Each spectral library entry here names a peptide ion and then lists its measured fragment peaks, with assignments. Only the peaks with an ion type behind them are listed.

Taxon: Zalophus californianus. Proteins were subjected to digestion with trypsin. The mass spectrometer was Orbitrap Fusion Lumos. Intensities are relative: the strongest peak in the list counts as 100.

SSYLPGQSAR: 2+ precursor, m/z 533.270
136.076	48	immonium Y
147.077	3	a2+
175.072	3	b2+
175.119	4	y1+
251.104	1	int. SY
283.140	2	int. PGQ
308.165	12	y6++
320.125	33	b3-H2O+
333.189	1	y3+
338.136	10	b3+
446.238	22	y8++
461.245	1	y4+
518.272	7	y5+
597.314	1	y6-H2O+
598.299	5	y6-NH3+
615.323	100	y6+
728.409	10	y7+
891.469	5	y8+
P(correct): 0.99

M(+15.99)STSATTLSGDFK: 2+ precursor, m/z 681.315
147.113	30	y1+
171.076	41	b2-CH4SO+
207.080	52	a2+
235.075	100	b2+
294.182	92	y2+
466.231	40	y4+
553.264	98	y5+
666.348	65	y6+
767.397	67	y7+
868.445	93	y8+
939.484	56	y9+
1026.516	90	y10+
1127.563	46	y11+
P(correct): 0.99

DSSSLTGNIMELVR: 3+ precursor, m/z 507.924
104.053	12	immonium M
158.093	7	y1-NH3+
172.072	5	int. GN
175.072	26	a2+
175.120	45	y1+
185.057	6	b2-H2O+
203.067	13	b2+
215.140	6	int. LT
255.110	7	int. TGN-H2O
257.162	10	y2-NH3+
261.092	8	int. ME
272.090	7	b3-H2O+
273.122	7	int. TGN
274.189	13	y2+
359.121	7	b4-H2O+
374.177	7	int. IME
386.206	5	int. LTGN
387.274	32	y3+
472.208	7	b5-H2O+
498.307	11	y4-H2O+
516.317	87	y4+
647.358	100	y5+
760.443	21	y6+
857.452	7	y7-NH3+
874.489	5	y7+
914.482	14	y8-NH3+
931.509	11	y8+
1032.555	10	y9+
P(correct): 0.99